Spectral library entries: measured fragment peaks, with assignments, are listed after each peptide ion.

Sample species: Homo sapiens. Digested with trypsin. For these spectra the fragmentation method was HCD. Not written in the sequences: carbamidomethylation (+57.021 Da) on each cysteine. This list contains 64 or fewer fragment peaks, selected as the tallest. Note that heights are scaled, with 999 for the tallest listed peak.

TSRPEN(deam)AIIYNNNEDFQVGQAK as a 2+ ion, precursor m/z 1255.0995
120.080	76	immonium F
129.102	129	y1-H2O+
147.112	120	y1+
186.087	119	internal-GQ
200.138	59	y2-H2O+
218.149	356	y2+
229.092	57	internal-NN
252.357	58	?
257.124	105	internal-GQA
285.154	138	internal-QVG
328.197	243	y3-H2O+
329.181	158	y3-NH3+
345.187	379	b3+
346.207	156	y3+
356.190	59	internal-VGQA
368.190	108	?
386.201	77	y4-NH3+
386.406	58	?
403.228	999	y4+
472.175	64	internal-NNNE
502.297	552	y5+
571.278	148	b5+
613.325	77	y6-NH3+
630.348	153	?
686.308	634	b6+
687.301	130	?
703.720	56	?
757.336	160	?
760.395	77	y7-NH3+
761.827	80	?
777.424	359	y7+
778.416	151	?
842.422	77	?
858.364	86	?
870.427	400	b8+
871.413	132	?
887.256	70	?
890.980	56	?
892.432	169	?
955.498	171	?
980.520	67	?
982.501	83	?
983.513	519	b9+
984.495	104	?
1055.948	78	?
1135.502	126	?
1146.542	286	?
1246.548	203	?
1246.695	81	?
1260.579	105	?
1320.337	75	?
1374.612	85	?
1527.624	82	?
1624.666	93	?
1640.701	87	?
1732.684	428	?
1732.924	137	?
1820.379	57	?
1832.259	57	?
1880.719	81	?
1901.881	69	?
1951.182	73	?
1952.365	56	?
1979.797	98	?
Match probability: 99%

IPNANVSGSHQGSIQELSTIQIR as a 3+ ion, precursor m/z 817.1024
136.077	186	?
175.120	129	y1+
183.150	109	a2+
207.114	57	?
211.145	119	b2+
212.104	102	internal-PN
235.109	144	?
283.142	82	internal-PNA
288.204	76	y2+
325.189	66	b3+
396.227	102	b4+
398.173	96	?
416.264	173	y3+
496.256	54	internal-PNANV
529.349	123	y4+
553.277	204	b11++
581.787	97	b12++
609.340	141	b6+
616.299	116	b13-H2O++
618.318	434	?
625.304	223	b13++
630.399	189	y5+
667.848	92	?
672.838	143	b14-H2O++
681.844	223	b14++
696.371	53	b7+
699.850	167	?
717.430	480	y6+
736.915	101	y13++
745.875	232	b15++
753.852	82	?
773.408	54	?
773.736	101	?
774.068	159	?
779.410	999	y22+++
805.433	136	?
806.084	68	?
807.434	57	?
810.397	341	b16++
811.099	212	parent-H2O+++
811.428	716	parent-NH3+++
818.762	132	?
827.877	90	?
830.514	309	y7+
866.940	204	b17++
877.464	73	y16++
901.951	55	b18-NH3++
910.458	54	b18++
920.985	297	y17++
933.494	57	?
934.000	71	?
959.558	293	y8+
970.521	116	y18++
977.486	94	b10+
1018.531	54	y19-H2O++
1027.542	203	y19++
1063.066	142	y20++
1087.618	351	y9+
1120.083	262	y21++
1138.596	62	?
1168.609	97	y22++
1200.701	79	y10+
1235.623	171	?
1344.747	150	y12+
Match probability: 99%

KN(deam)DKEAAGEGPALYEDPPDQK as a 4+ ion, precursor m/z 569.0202
101.071	32	immonium Q
102.055	108	immonium E
110.072	27	?
115.087	60	?
119.049	66	?
120.081	34	?
127.086	51	internal-GP-CO
129.066	37	internal-AG
129.102	178	y1-H2O+
130.086	30	y1-NH3+
136.076	999	immonium Y
141.102	31	internal-PA-CO
147.113	42	y1+
155.081	85	internal-GP
169.097	48	internal-PA
175.119	39	?
185.092	41	internal-DP-CO
187.071	44	internal-GE
213.087	55	internal-DP
226.119	81	b2-H2O+
227.066	41	?
240.133	26	?
244.092	44	internal-DQ
244.128	28	b2+
249.159	40	?
257.160	68	y2-H2O+
258.144	113	y2-NH3+
265.118	80	internal-YE-CO
275.171	98	y2+
292.655	82	y5++
293.113	60	internal-YE
310.139	141	internal-DPP
337.152	25	?
341.145	54	b3-H2O+
359.155	42	b3+
390.197	44	y3+
408.140	43	internal-YED
438.197	45	internal-PPDQ
456.208	130	?
469.241	26	b4-H2O+
487.251	230	b4+
492.227	36	b10-H2O++
501.228	69	b10++
540.749	27	b11-H2O++
549.756	78	b11++
566.293	87	y5-H2O+
567.283	38	?
571.278	106	?
576.265	42	b12-H2O++
584.303	913	y5+
585.774	72	?
598.282	27	b5-H2O+
616.298	27	b5+
627.819	60	?
641.818	44	b13++
687.332	47	b6+
699.329	36	y6+
758.367	56	b7+
815.385	31	b8+
828.370	32	y7+
944.424	37	b9+
991.433	30	y8+
1001.454	65	b10+
1169.536	35	b12+
Match probability: 99%